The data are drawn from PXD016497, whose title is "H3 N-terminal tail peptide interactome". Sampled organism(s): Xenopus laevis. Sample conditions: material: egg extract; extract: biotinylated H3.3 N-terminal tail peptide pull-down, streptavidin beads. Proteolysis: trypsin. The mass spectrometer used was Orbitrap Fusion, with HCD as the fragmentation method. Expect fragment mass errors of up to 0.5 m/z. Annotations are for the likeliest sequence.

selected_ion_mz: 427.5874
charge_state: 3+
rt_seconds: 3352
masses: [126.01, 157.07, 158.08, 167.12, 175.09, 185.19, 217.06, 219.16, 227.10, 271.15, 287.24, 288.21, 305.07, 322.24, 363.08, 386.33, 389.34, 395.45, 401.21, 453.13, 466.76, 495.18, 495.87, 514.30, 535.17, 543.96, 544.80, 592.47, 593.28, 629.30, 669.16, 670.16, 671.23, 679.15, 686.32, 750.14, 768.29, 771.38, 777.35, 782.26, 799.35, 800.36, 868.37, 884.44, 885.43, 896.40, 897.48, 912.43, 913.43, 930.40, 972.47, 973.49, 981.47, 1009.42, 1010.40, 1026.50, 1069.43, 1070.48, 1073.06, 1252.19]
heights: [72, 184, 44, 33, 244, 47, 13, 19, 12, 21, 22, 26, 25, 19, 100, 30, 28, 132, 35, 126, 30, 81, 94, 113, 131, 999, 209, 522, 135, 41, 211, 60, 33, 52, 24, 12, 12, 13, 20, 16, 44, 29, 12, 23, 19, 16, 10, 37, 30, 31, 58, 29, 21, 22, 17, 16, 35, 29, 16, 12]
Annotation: 175.09 = y_1; 288.21 = y_2; 401.21 = y_3; 514.30 = y_4; 629.30 = y_5; 466.76 = y_7²⁺; 495.18 = y_8²⁺; 543.96 = y_9²⁺; 363.08 = y_9³⁺; 592.47 = y_10²⁺; 395.45 = y_10³⁺; 157.07 = y_1-H2O; 271.15 = y_2-NH3; 972.47 = y_8-NH3; 167.12 = a_2; 535.17 = y_9-NH3²⁺ or y_9-H2O²⁺; 973.49 = y_8-NH3 M+1
Ranked matches:
  PPPGFRDILLR	99%
Molecular formula: C60H97N17O14 | Calculated mass: 1279.7401 Da | Precursor mass error: +0.2 ppm | Bond coverage: 9 of 10 | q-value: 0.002 | Termini: one end was not made by the enzyme | Residues the ladder does not order: F5-R6